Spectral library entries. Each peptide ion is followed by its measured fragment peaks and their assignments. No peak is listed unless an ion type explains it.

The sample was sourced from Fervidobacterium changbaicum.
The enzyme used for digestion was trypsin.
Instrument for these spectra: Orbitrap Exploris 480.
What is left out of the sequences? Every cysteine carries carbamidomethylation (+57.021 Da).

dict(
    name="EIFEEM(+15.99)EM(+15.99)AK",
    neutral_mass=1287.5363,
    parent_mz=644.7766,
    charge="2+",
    msms=[(120.081,96,"F immonium"),(129.103,20,"y1-H2O"),(130.086,5,"y1-NH3"),(147.114,8,"y1"),(215.139,100,"a2"),(218.150,8,"y2"),(225.124,6,"b2-H2O"),(243.133,23,"b2"),(249.123,19,"internal FE-CO"),(277.119,19,"internal FE"),(365.186,7,"y3"),(494.225,10,"y4"),(577.268,8,"y5-CH4SO"),(641.270,9,"y5"),(706.307,20,"y6-CH4SO"),(770.305,29,"y6"),(835.352,22,"y7-CH4SO"),(881.342,6,"y7-H2O"),(899.350,23,"y7"),(982.417,35,"y8-CH4SO"),(1046.412,19,"y8")]
)
Reliability: near certain, 99%

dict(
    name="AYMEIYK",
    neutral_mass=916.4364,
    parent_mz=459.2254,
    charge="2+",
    msms=[(129.102,16,"y1-H2O"),(130.086,6,"y1-NH3"),(136.076,73,"Y immonium"),(147.113,15,"y1"),(207.113,100,"a2"),(233.096,3,"internal ME-CO"),(235.108,13,"b2"),(261.090,18,"internal ME"),(292.167,3,"y2-H2O"),(310.176,22,"y2"),(374.174,10,"internal MEI"),(423.261,6,"y3"),(424.153,4,"internal YME"),(534.291,2,"y4-H2O"),(552.303,7,"y4"),(683.343,23,"y5"),(846.407,4,"y6")]
)
Reliability: near certain, 99%

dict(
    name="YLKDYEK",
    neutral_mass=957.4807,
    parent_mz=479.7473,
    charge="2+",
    msms=[(129.102,76,"y1-H2O"),(130.086,22,"y1-NH3"),(136.076,100,"Y immonium"),(147.113,34,"y1"),(249.160,37,"a2"),(258.143,6,"y2-H2O"),(276.156,6,"y2"),(388.226,5,"b3-NH3"),(407.191,4,"internal KDY"),(439.220,11,"y3"),(536.237,4,"y4-H2O"),(554.249,16,"y4"),(682.336,33,"y5"),(795.427,20,"y6")]
)
Reliability: near certain, 99%

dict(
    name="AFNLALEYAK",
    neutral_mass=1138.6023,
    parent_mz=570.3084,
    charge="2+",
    msms=[(120.081,100,"F immonium"),(129.102,29,"y1-H2O"),(130.086,13,"y1-NH3"),(136.076,47,"Y immonium"),(147.113,30,"y1"),(157.134,6,"internal LA-CO"),(185.128,10,"internal LA"),(191.118,62,"a2"),(200.140,13,"y2-H2O"),(201.123,7,"y2-NH3"),(218.150,12,"y2"),(219.112,27,"b2"),(228.134,10,"internal NL"),(262.118,9,"internal FN"),(299.172,9,"internal NLA"),(314.170,6,"internal ALE"),(333.156,13,"b3"),(381.215,18,"y3"),(510.258,11,"y4"),(623.338,19,"y5"),(694.376,37,"y6"),(807.456,13,"y7"),(904.479,8,"y8-NH3"),(921.500,23,"y8")]
)
Reliability: near certain, 99%